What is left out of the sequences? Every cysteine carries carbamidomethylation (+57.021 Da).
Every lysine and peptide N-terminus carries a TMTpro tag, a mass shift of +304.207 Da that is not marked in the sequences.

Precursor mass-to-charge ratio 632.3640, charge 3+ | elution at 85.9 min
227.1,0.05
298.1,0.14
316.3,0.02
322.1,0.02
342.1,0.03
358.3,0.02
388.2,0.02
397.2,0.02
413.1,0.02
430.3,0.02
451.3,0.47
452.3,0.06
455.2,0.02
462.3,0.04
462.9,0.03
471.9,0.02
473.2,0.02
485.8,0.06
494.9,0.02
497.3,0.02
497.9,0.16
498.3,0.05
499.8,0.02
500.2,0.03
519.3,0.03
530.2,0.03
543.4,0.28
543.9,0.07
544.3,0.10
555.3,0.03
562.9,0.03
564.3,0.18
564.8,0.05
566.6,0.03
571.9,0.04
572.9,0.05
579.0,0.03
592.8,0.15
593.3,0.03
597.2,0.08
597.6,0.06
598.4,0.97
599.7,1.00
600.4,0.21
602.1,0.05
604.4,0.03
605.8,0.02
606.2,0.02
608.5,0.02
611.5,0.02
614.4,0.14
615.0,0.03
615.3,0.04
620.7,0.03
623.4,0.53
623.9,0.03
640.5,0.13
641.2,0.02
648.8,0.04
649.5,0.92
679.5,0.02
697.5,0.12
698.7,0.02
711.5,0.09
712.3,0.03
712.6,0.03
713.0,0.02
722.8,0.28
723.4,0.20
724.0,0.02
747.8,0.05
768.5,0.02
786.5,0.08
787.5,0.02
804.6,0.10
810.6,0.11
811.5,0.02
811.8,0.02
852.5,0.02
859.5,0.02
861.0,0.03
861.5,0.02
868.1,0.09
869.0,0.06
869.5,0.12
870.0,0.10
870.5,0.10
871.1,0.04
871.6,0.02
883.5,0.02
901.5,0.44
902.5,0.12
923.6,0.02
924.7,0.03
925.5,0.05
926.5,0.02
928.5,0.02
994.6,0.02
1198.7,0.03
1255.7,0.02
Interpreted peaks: 451.3 -> y1 | 452.3 -> y1 isotope | 497.9 -> y6 2+ | 564.3 -> b8 2+ | 598.4 -> y2 | 599.7 -> b9 2+ | 640.5 -> b10-H2O 2+ | 649.5 -> b10 2+ | 697.5 -> y3 | 698.7 -> y3 isotope | 722.8 -> b11 2+ | 786.5 -> b5 | 787.5 -> b5 isotope | 883.5 -> b6-H2O | 901.5 -> b6 | 902.5 -> b6 isotope | 994.6 -> y6 | 1198.7 -> b9
Call: PAELADPEAVFK
Confidence: 0.99
Lower-ranked matches: none found
Formula: C75[13C]14H141N15[15N]4O25
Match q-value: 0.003
Organism: Streptomyces formicae
Precursor neutral mass: 1894.070 Da
Order not shown by the fragments: P1-A5, P7-E8

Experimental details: The biological material was derived from Streptomyces formicae. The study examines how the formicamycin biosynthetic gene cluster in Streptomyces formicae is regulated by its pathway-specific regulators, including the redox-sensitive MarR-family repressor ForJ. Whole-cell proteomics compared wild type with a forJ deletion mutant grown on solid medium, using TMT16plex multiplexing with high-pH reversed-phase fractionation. The sample: material: whole-cell biomass; medium: SFM agar; time: 5 days growth. Digestion was done with trypsin. Fragmentation: CID; instrument: Orbitrap Eclipse. The fragment scans are low resolution (about ±0.5 m/z).